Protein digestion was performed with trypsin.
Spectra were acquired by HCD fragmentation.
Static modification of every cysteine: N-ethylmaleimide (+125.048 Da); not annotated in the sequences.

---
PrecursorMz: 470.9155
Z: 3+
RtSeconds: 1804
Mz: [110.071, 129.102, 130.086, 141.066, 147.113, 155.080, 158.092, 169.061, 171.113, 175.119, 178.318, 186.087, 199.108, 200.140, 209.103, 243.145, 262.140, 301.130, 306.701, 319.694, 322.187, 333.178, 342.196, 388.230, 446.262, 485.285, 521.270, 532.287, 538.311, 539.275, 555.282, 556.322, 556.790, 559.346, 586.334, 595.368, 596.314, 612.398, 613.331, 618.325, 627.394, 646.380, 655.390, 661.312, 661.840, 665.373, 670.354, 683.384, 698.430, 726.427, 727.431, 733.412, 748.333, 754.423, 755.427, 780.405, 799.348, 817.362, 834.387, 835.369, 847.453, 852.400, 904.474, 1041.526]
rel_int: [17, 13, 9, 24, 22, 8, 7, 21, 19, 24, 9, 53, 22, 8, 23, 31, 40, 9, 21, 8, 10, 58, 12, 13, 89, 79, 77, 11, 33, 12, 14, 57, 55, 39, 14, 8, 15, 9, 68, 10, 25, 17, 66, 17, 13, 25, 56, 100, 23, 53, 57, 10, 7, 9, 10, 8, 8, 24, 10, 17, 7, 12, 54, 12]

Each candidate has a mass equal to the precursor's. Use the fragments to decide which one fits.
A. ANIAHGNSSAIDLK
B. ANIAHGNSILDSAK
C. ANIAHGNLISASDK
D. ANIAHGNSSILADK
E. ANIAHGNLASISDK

D fits best.

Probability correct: 0.99
Annotation: Imm-H 110.071; y1-18 129.102; y1-17 130.086; y1 147.113; a2 158.092; b2-17 169.061; b2 186.087; int AH 209.103; y2 262.140; int IAH 322.187; y3 333.178; y4 446.262; y10^2 521.270; y11^2 556.790; y5 559.346; y12^2 613.331; y6 646.380; b7-17 661.312; y13-17^2 661.840; y13^2 670.354; y7 733.412; b8-17 748.333; b9-18 834.387; b9-17 835.369; y8 847.453; b9 852.400; y9 904.474; y10 1041.526